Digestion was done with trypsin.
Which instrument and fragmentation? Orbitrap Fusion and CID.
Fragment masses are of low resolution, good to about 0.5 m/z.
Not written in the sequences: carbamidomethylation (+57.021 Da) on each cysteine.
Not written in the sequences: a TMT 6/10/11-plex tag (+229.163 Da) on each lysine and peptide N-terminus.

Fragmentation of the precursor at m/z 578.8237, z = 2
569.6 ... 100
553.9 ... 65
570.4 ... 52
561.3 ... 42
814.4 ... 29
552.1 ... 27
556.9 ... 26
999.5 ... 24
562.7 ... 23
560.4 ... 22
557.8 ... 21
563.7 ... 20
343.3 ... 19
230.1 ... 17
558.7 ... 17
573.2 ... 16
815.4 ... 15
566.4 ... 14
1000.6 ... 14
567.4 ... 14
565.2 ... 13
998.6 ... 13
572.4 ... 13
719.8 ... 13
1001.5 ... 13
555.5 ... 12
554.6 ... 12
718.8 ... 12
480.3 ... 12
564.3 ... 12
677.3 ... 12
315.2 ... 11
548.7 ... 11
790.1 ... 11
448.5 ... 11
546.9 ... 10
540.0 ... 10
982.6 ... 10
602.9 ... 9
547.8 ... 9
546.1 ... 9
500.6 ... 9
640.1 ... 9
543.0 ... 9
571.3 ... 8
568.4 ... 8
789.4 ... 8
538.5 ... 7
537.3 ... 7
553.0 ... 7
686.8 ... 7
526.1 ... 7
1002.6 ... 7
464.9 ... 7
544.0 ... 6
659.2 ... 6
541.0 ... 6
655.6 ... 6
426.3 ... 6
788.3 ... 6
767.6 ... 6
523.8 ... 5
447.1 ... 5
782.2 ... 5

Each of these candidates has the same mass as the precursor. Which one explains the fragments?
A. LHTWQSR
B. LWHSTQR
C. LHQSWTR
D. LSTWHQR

A. Counting the matched b and y ions gives 7 for A, 3 for B, 5 for C and 3 for D.

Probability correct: 95%
Marked peaks: 677.3 = y5; 814.4 = y6; 343.3 = b1; 480.3 = b2; 767.6 = b4; 982.6 = b6; 659.2 = y5-H2O; 315.2 = a1; 569.6 = parent-H2O^2+; 815.4 = y6 M+1